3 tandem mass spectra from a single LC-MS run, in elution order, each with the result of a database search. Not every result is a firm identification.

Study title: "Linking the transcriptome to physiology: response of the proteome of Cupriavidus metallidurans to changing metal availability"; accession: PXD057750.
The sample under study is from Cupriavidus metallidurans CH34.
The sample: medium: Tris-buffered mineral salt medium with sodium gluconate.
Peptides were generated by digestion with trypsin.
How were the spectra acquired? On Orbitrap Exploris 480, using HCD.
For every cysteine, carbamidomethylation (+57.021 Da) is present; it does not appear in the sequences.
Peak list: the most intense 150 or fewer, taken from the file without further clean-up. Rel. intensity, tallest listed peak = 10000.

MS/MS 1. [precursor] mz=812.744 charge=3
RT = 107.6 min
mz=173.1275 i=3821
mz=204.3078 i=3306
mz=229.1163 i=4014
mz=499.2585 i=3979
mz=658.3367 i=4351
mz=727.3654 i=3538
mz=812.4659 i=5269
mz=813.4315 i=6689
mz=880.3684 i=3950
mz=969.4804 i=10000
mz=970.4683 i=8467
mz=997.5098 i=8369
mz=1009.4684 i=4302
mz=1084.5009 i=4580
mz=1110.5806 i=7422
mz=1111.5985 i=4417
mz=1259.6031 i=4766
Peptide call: VNRLDEVNGLLEDPDVWNNPK (prob. 90%)
Calculated mass: 2435.2081 Da
Peak assignments:
* 229.12 = int(LD)
* 499.26 = b9²⁺
* 658.34 = y5
* 727.37 = b6
* 969.48 = y8
* 997.51 = b9
* 1084.50 = y9
* 1110.58 = b10

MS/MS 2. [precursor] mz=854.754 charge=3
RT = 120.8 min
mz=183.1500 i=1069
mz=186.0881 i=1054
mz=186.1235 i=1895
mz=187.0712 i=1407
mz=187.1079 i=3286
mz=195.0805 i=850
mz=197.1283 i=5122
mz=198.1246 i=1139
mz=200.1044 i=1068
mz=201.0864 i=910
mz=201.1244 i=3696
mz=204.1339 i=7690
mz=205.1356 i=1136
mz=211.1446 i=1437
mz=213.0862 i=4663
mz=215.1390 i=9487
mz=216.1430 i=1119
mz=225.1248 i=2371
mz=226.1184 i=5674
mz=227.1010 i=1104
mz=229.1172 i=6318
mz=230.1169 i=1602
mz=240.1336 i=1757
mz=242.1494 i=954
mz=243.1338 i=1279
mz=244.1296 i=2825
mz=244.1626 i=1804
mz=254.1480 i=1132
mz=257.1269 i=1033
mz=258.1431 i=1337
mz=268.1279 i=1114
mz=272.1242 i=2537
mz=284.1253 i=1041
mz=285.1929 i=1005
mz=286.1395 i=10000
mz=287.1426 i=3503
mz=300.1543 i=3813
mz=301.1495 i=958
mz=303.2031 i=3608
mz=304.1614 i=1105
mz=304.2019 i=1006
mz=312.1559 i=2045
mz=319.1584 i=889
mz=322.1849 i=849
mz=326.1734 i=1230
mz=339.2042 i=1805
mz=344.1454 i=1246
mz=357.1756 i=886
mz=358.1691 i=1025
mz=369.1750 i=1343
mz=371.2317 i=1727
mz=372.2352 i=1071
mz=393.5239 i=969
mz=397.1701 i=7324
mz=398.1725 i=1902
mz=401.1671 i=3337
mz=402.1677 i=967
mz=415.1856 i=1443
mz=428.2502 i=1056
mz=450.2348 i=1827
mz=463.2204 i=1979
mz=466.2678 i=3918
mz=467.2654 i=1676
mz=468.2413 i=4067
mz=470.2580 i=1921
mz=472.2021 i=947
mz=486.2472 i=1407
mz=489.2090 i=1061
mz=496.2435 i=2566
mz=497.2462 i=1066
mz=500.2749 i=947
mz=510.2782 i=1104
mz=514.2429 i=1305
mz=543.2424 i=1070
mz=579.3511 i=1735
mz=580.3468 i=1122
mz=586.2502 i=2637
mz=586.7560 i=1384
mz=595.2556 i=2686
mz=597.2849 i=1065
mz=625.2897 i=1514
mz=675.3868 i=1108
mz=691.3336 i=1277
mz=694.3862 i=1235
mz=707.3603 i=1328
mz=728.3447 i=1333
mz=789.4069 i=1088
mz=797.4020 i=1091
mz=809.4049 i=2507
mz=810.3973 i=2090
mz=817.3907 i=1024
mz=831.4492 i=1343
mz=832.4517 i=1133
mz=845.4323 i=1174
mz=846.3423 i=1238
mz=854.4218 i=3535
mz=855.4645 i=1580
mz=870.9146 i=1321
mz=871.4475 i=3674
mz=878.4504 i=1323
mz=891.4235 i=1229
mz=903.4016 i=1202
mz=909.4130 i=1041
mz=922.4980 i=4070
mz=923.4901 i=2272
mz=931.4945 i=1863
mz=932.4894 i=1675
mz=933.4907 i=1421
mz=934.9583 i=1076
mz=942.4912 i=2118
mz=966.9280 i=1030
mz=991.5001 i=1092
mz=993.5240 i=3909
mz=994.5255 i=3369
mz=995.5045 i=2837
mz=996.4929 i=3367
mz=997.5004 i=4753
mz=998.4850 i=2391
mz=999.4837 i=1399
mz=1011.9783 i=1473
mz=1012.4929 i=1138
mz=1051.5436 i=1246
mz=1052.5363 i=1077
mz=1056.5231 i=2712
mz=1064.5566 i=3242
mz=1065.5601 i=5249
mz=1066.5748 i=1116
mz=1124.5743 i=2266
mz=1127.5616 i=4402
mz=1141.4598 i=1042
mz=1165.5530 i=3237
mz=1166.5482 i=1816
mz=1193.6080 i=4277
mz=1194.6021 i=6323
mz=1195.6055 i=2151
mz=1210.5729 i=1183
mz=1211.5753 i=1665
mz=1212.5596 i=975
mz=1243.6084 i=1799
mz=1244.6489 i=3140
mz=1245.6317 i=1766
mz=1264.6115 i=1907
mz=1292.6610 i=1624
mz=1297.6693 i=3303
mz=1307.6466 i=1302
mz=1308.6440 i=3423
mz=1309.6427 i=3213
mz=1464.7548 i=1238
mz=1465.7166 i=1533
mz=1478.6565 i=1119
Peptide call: LDDAGMAAQMAEYVTAAVLRYFR (prob. 45%)
Peak assignments:
* 201.12 = a2
* 229.12 = b2
* 243.13 = y3²⁺
* 322.18 = y2
* 344.15 = b3
* 397.17 = b4-H2O
* 398.17 = b4-H2O+i
* 415.19 = b4
* 472.20 = b5
* 845.43 = y14²⁺

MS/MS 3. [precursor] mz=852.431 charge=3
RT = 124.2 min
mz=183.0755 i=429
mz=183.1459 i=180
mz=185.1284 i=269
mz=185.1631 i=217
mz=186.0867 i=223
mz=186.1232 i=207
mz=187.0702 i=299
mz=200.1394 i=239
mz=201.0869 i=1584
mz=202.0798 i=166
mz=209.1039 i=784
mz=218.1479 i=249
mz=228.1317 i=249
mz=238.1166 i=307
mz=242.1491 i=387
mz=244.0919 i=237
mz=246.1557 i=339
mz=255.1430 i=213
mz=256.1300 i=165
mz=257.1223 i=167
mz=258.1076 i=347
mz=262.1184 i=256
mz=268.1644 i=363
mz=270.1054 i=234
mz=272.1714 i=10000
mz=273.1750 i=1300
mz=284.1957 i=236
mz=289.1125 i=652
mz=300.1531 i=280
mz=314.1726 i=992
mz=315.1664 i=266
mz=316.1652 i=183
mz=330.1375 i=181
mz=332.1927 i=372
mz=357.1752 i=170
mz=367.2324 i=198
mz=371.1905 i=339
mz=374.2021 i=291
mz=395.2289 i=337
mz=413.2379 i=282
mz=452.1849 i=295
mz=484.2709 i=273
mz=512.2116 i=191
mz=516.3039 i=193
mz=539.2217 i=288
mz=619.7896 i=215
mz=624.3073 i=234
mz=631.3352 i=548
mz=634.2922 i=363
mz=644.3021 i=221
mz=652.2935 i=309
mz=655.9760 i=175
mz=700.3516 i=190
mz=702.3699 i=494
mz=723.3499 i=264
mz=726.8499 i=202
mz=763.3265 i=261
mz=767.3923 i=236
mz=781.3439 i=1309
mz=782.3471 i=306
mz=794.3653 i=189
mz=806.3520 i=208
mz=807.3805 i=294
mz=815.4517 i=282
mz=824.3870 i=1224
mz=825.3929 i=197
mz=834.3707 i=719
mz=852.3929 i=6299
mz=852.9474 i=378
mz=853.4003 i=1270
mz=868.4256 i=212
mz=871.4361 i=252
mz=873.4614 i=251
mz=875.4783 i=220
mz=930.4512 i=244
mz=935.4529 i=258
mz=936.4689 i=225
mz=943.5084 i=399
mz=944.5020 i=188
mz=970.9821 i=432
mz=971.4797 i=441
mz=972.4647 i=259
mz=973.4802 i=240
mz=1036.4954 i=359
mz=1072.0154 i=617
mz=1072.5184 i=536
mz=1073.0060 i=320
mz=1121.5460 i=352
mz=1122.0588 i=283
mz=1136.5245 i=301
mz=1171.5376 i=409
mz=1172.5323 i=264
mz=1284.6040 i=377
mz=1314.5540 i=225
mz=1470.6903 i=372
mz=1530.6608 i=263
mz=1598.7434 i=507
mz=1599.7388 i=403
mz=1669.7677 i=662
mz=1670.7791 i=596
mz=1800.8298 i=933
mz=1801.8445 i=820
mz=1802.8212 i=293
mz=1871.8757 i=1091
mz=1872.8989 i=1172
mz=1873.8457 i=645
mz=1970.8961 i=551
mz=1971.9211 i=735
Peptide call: EAIVAMAQWLSSRPEAPAPYDPR (prob. 90%)
Calculated mass: 2554.2638 Da
Peak assignments:
* 183.08 = b2-H2O
* 201.09 = b2
* 255.14 = y2-NH3
* 272.17 = y2
* 273.18 = y2+i
* 284.20 = int(AIV)
* 314.17 = b3
* 395.23 = b4-H2O
* 413.24 = b4
* 484.27 = b5
* 700.35 = y6-H2O
* 868.43 = y8-H2O
* 871.44 = y15²⁺
* 935.45 = y16²⁺
* 970.98 = y17²⁺
* 971.48 = y17²⁺+i
* 1036.50 = y18²⁺
* 1072.02 = y19²⁺
* 1072.52 = y19²⁺+i
* 1121.55 = y20²⁺